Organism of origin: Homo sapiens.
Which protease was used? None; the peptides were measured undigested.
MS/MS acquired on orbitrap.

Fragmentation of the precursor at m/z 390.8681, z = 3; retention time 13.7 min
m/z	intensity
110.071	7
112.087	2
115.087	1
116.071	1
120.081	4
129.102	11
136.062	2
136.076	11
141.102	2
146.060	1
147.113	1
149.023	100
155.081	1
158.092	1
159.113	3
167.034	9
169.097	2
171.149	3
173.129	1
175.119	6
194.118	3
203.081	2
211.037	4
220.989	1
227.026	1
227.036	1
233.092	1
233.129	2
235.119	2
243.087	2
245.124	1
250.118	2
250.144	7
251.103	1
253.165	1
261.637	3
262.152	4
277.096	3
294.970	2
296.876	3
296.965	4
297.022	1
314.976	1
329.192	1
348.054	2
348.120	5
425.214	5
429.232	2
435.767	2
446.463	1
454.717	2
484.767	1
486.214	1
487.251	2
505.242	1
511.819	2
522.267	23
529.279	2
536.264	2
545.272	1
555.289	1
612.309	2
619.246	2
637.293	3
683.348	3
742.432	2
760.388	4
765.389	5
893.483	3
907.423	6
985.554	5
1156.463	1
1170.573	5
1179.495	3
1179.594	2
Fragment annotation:
* 175.119 = y1 +R
* 262.152 = y2 +S
* 425.214 = y3 +Y
* 522.267 = y4 +P
* 261.637 = y4++
* 637.293 = y5 +D
* 765.389 = y6 +K
* 893.483 = y7 +K
* 158.092 = y1-NH3
* 245.124 = y2-NH3
* 505.242 = y4-NH3
* 250.118 = a2
* 112.087 = immonium R-NH3
* 136.076 = immonium Y
Suggested sequence: NYKKDPYSR
Confidence: confident, 99%
Mods: none | Formula: C52H79N15O16 | Precursor mass error: -0.4 ppm | Matched intensity: 21% | Bonds covered: 7 of 8 | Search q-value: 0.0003 | Taxon: Homo sapiens | Order taken from the database: N1-Y2